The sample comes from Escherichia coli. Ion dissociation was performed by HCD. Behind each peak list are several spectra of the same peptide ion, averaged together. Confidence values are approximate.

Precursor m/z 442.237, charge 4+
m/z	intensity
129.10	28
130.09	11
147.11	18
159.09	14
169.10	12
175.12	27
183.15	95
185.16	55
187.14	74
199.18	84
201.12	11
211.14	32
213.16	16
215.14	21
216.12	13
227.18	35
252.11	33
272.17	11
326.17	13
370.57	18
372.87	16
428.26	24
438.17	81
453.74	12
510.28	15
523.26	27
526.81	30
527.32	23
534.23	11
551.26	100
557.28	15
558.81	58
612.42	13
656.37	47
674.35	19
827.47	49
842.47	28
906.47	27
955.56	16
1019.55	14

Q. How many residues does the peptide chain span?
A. 15 residues in total.

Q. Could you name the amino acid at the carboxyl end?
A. The residue is lysine (K).

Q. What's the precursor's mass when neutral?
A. Computed: 1764.919 Da. Method: (m/z − 1.00728) × 4.

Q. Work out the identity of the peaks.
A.
129.10	y1-H2O
130.09	y1-NH3
147.11	y1
252.11	b2
326.17	internal PLD
372.87	y9^3+
438.17	b4
453.74	y7^2+
510.28	y8^2+
523.26	a5
526.81	y9-CH4SO^2+
527.32	y9-CH4SO^2+ 13C
534.23	b5-NH3
551.26	b5
558.81	y9^2+
612.42	y5-CH4SO
656.37	y11-NH3^2+
842.47	y7-CH4SO
906.47	y7
955.56	y8-CH4SO
1019.55	y8

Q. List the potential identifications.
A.
  HNGEIVPLDDIM(+15.99)LRK, secure

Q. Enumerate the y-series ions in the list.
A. y1, y7, y8 and y9.